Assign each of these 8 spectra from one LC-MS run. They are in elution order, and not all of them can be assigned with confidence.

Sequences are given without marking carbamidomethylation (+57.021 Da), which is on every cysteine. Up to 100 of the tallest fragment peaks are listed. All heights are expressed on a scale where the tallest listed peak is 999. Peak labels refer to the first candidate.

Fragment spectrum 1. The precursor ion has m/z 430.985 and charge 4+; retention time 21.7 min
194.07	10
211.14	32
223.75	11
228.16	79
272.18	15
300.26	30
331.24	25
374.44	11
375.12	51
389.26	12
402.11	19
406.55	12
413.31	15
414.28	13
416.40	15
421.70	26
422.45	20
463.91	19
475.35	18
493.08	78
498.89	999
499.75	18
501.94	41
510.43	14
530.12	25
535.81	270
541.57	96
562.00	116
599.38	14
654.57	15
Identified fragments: y11++ (562.00); y11+++ (375.12); y14+++ +WGK (498.89); y15+++ +Q (541.57); b2 +VQ (228.16); b5++ +WGK (300.26); b2-NH3 (211.14)
Top hit: VQWGKPVGQHEAVASK
Confidence: strong
Other candidates: -
Modifications: none; Elemental formula: C77H121N23O22; Stretches of unproven order: W3-K5, P6-K16

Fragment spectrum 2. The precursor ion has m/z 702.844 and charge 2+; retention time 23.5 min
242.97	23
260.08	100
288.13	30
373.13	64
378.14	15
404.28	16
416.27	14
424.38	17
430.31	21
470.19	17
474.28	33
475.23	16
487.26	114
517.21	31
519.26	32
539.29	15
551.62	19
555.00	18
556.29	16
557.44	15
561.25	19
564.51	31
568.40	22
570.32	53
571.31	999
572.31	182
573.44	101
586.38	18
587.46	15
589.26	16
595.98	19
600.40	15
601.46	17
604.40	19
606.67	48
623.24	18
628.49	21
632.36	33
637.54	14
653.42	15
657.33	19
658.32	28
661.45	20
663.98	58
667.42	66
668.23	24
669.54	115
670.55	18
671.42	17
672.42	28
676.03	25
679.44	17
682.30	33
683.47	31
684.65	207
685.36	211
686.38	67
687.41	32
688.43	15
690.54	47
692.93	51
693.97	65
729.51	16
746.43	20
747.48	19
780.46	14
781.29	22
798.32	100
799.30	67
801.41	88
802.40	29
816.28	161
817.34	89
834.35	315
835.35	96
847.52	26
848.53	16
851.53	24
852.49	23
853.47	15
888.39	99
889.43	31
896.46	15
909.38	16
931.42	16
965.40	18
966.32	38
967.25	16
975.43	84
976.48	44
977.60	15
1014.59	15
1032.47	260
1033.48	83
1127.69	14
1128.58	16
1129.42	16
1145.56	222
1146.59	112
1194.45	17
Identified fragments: y4 (474.28); y5 +P (571.31); y7 +TE (801.41); y8 +S (888.39); y9 +S (975.43); y10 +G (1032.47); y11 +I (1145.56); b2 +MQ (260.08); b3 +I (373.13); b4 +G (430.31); b5 +S (517.21); b8 +STE (834.35); y6-H2O (682.30); b2-NH3 (242.97); b8-H2O (816.28); precursor-H2O++ (693.97); y5 isotope (572.31); y7 isotope (802.40); b8 isotope (835.35); y8 isotope (889.43); y9 isotope (976.48); y10 isotope (1033.48); y11 isotope (1146.59)
Top hit: MQIGSSTEPPTTR
Confidence: very strong
Other candidates: -
Modifications: none; Elemental formula: C57H97N17O22S; Stretches of unproven order: M1-Q2, T7-E8, P10-R13

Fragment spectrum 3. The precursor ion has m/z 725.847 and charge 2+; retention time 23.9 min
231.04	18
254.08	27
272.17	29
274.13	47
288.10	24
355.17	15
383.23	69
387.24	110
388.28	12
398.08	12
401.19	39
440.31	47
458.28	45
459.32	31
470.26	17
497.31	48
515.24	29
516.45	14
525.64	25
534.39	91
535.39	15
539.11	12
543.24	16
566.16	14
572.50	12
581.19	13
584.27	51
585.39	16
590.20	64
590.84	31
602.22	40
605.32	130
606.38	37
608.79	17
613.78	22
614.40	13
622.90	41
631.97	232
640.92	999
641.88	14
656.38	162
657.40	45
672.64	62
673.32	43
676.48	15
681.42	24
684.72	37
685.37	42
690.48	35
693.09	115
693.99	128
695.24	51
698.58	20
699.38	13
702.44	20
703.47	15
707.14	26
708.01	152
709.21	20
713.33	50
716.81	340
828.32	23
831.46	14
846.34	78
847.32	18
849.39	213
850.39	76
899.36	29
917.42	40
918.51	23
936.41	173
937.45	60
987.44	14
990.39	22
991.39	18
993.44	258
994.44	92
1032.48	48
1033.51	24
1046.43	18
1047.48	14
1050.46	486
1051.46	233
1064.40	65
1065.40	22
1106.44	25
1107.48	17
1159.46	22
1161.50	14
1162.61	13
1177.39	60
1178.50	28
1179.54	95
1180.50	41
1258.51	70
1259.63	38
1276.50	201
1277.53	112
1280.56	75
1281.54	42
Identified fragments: y2 +VR (274.13); y3 +L (387.24); y4 +M[+15.9949] (534.39); y5 +A (605.32); y7 +ED (849.39); y8 +S (936.41); y9 +G (993.44); y10 +G (1050.46); y11 +E (1179.54); y11++ (590.20); y12 +T (1280.56); y12++ (640.92); b3 +AVT (272.17); b4 +E (401.19); b5 +G (458.28); b6 +G (515.24); b7 +S (602.22); b9 +ED (846.34); b10 +A (917.42); b11 +M[+15.9949] (1064.40); b12 +L (1177.39); b13 +V (1276.50); y10-H2O (1032.48); y12-H2O++ (631.97); b3-H2O (254.08); b4-H2O (383.23); b5-H2O (440.31); b7-H2O (584.27); b8-H2O (713.33); b9-H2O (828.32); b10-H2O (899.36); b12-H2O (1159.46); b13-H2O (1258.51); precursor-H2O++ (716.81); y3 isotope (388.28); y4 isotope (535.39); b7-H2O isotope (585.39); y5 isotope (606.38); b9 isotope (847.32); y7 isotope (850.39); y8 isotope (937.45); y9 isotope (994.44); y10 isotope (1051.46); b11 isotope (1065.40); b12 isotope (1178.50); y11 isotope (1180.50); b13-H2O isotope (1259.63); b13 isotope (1277.53); y12 isotope (1281.54)
Top hit: AVTEGGSEDAM[+15.9949]LVR
Confidence: very strong
Other candidates: -
Modifications: oxidation on M11; Elemental formula: C58H99N17O24S; Stretches of unproven order: A1-V2, E8-D9

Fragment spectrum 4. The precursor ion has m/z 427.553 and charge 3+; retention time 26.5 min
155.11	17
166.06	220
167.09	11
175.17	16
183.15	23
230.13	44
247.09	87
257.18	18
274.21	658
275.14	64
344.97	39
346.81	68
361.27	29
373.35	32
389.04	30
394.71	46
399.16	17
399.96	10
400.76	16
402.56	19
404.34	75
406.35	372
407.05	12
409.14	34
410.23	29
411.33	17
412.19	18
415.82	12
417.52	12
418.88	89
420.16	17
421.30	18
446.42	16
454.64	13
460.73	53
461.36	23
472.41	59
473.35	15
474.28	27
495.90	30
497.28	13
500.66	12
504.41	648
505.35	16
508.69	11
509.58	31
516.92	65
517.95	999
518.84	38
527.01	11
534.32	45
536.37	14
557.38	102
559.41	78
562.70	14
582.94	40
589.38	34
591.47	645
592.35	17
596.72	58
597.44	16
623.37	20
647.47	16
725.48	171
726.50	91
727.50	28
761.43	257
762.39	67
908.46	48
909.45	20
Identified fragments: y2 +VR (274.21); y5++ +RFD (346.81); y6++ +D (404.34); y7++ +L (460.73); y8++ +N (517.95); y9++ +M[+15.9949] (591.47); b2 +VM[+15.9949] (247.09); b3 +N (361.27); b4 +L (474.28); b5 +D (589.38); b6++ +R (373.35); b8++ +FD (504.41)
Top hit: VM[+15.9949]NLDRFDVR
Confidence: very strong
Other candidates: -
Modifications: oxidation on M2; Elemental formula: C54H89N17O17S; Stretches of unproven order: F7-D8, V9-R10

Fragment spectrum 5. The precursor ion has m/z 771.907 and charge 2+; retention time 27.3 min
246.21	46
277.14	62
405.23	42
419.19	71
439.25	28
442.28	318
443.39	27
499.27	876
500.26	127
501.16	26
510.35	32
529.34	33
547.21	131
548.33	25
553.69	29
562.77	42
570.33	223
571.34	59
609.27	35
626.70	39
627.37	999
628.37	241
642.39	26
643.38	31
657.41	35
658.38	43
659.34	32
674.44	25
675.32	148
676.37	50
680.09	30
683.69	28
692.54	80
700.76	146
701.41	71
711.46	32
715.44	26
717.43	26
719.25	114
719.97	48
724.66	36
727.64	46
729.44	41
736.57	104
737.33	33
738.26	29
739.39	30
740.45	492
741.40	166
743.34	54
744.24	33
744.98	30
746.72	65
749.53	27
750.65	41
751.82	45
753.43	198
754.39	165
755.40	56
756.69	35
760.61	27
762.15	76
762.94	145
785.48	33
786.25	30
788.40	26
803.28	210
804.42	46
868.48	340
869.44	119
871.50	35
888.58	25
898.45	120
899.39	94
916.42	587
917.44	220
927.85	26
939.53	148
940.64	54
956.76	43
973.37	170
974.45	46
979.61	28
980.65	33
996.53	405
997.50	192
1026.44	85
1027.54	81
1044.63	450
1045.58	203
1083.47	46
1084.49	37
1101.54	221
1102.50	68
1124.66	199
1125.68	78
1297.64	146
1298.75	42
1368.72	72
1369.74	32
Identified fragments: y2 +AR (246.21); y4 +PV (442.28); y5 +G (499.27); y6 +A (570.33); y7 +G (627.37); y8 +L (740.45); y9 +Q (868.48); y10 +A (939.53); y11 +G (996.53); y12 +Q (1124.66); y12++ (562.77); y14++ +FE (700.76); y15++ +A (736.57); b4 (419.19); b5 +Q (547.21); b7 +GA (675.32); b8 +Q (803.28); b9 +L (916.42); b10 +G (973.37); b11 +A (1044.63); b12 +G (1101.54); b14 +PV (1297.64); b15 +A (1368.72); y11-NH3 (979.61); b7-NH3 (658.38); b9-H2O (898.45); b11-H2O (1026.44); b12-H2O (1083.47); precursor-H2O++ (762.94); y4 isotope (443.39); y5 isotope (500.26); b5 isotope (548.33); y6 isotope (571.34); y7 isotope (628.37); b7 isotope (676.37); y8 isotope (741.40); b8 isotope (804.42); y9 isotope (869.44); b9 isotope (917.44); y10 isotope (940.64); b10 isotope (974.45); y11 isotope (997.50); b11 isotope (1045.58); b12 isotope (1102.50); y12 isotope (1125.68); b14 isotope (1298.75); b15 isotope (1369.74)
Top hit: AAFEQGAQLGAGPVAR
Confidence: very strong
Other candidates: -
Modifications: none; Elemental formula: C67H107N21O21; Stretches of unproven order: F3-E4, P13-V14

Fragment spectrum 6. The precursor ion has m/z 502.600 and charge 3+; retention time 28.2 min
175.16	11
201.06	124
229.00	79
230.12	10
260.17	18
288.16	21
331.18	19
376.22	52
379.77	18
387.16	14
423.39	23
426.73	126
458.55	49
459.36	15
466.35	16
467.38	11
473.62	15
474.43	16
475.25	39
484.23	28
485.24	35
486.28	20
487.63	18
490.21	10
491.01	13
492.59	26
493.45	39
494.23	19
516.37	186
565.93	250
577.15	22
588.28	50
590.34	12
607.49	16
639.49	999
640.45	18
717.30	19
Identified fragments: y9++ (516.37); y10++ +V (565.93); y11++ +F (639.49); y11+++ (426.73); b2 +DI (229.00); b3 +F (376.22); b4 +V (475.25); a2 (201.06)
Top hit: DIFVDASPIHHVR
Confidence: very strong
Other candidates: -
Modifications: none; Elemental formula: C68H104N20O19; Stretches of unproven order: D1-I2, D5-R13

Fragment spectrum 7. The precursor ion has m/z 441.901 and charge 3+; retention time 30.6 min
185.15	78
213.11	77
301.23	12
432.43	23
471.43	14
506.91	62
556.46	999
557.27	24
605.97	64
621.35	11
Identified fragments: y3 +GPK (301.23); y9++ (506.91); y10++ +V (556.46); y11++ +V (605.97); b2 +LV (213.11); a2 (185.15)
Top hit: LVVAAMHWDGPK
Confidence: strong
Other candidates: -
Modifications: none; Elemental formula: C61H94N16O15S; Stretches of unproven order: A4-D9, G10-K12

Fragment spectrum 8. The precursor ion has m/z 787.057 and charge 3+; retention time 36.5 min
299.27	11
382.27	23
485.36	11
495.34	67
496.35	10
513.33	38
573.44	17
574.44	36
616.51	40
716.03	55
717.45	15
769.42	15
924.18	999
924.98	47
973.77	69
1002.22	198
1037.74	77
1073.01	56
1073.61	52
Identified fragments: y16++ (924.18); y16+++ (616.51); y17++ +V (973.77); y18++ +G (1002.22); y19++ +A (1037.74); y20++ +A (1073.01); y20+++ (716.03); b6 (513.33); b6-H2O (495.34); b6-H2O isotope (496.35)
Top hit: LTAAGVPCQVEVVEGAFHGFDR
Confidence: weak
Other candidates: -

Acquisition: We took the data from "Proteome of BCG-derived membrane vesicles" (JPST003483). Organism: Mycobacterium tuberculosis variant bovis BCG. The sample: strain: BCG; material: membrane vesicles; extract: SDS-PAGE in-gel tryptic digest. Digestion of the proteins employed trypsin. Run on LTQ Orbitrap Velos Pro. Low-resolution MS/MS; allow 0.5 m/z on fragment masses.